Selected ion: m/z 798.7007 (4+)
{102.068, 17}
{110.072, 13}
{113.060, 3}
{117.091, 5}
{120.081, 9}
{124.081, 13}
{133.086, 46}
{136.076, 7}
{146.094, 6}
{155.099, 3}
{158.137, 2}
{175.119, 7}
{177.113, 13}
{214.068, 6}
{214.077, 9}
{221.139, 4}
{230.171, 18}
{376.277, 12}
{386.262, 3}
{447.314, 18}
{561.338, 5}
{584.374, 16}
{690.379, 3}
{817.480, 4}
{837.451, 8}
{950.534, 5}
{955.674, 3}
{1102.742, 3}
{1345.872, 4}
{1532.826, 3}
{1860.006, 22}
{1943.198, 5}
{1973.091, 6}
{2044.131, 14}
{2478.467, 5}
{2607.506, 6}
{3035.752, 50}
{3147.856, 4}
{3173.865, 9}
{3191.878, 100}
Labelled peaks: immonium F at 120.081, y_1 at 175.119, intact tag at 230.171, y_5 at 561.338, y_6 at 690.379, y_7 at 837.451, y_8 at 950.534, b_9 at 1532.826, b_12 at 1860.006, b_13 at 1973.091, b_14 at 2044.131
Putative IDs:
- IK[TMT6plex]EDEDDK[TMT6plex]TVLDLAVVLFETATLR (confidence 0.90)
Modifications: a TMT 6/10/11-plex tag on K2 and a TMT 6/10/11-plex tag on K8
Explained intensity: 20%
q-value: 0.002
Source protein: Endoplasmin (HSP90B1, P14625)
Protein positions: 701-724
Neutral mass: 3190.774 Da
Residues the ladder does not order: I1-T9, V10-D12, T20-L23

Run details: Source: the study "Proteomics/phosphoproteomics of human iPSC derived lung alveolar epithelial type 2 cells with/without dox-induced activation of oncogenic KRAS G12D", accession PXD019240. The analysed material came from Homo sapiens. The sample: strain: iPSC line with NKX2-1 GFP and SFTPC tdTomato reporters; material: iPSC-derived alveolar epithelial type 2 cells; genotype: doxycycline-inducible KRAS G12D in AAVS1; extract: whole proteome; tmt mix: doxycycline vs vehicle. The proteins underwent trypsin digestion. Measured on Q Exactive HF-X. Processing: isotope clusters collapsed and converted to charge 1; other peaks left as measured.